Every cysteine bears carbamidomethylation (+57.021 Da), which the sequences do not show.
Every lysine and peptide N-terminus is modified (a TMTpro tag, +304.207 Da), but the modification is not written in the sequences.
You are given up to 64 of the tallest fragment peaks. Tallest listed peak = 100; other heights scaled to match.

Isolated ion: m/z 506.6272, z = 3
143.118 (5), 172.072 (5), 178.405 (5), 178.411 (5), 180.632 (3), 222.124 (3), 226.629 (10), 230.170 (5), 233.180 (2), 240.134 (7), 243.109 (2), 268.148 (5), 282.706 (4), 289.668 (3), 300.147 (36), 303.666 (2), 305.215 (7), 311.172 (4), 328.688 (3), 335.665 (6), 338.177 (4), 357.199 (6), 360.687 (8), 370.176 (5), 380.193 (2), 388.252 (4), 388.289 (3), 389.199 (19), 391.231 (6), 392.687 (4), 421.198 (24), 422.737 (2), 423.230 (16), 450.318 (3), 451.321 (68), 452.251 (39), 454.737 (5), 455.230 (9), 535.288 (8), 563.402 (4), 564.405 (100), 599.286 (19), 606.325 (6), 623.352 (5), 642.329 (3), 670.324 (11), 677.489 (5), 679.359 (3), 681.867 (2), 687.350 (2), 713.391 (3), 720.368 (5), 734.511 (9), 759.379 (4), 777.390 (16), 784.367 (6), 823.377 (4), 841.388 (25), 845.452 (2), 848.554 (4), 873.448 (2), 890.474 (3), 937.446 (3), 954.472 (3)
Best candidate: M(+15.99)M(+15.99)ANGILK
P(correct): 0.99
PTMs: oxidation on M1 and oxidation on M2; Formula: C53[13C]14H118N12[15N]4O18S2; Mass error: -0.3 ppm; Bonds covered: 7 of 7; Species: Homo sapiens
Peak labels: 451.32 -> y1 | 564.41 -> y2 | 282.71 -> y2^2+ | 677.49 -> y3 | 734.51 -> y4 | 848.55 -> y5 | 452.25 -> b1 | 599.29 -> b2 | 670.32 -> b3 | 784.37 -> b4 | 841.39 -> b5 | 954.47 -> b6 | 535.29 -> b2-CH4SO | 606.33 -> b3-CH4SO | 720.37 -> b4-CH4SO | 777.39 -> b5-CH4SO | 823.38 -> b5-H2O | 890.47 -> b6-CH4SO | 937.45 -> b6-NH3 | 642.33 -> a3 | 172.07 -> internal-NG | 243.11 -> internal-ANG | 305.22 -> tag ion

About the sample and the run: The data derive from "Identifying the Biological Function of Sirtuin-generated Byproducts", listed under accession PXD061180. Origin (species): Homo sapiens. The sample: strain: HCT116; material: cell lysate; extract: soluble fraction after 48-58 °C heat gradient; multiplexed treatments: water control, O-acetyl-ADP-ribose, ADP-ribose, nicotinamide, NAD, AMP (1 mM each). Proteolysis was carried out with trypsin. Acquisition: HCD on Orbitrap Fusion Lumos.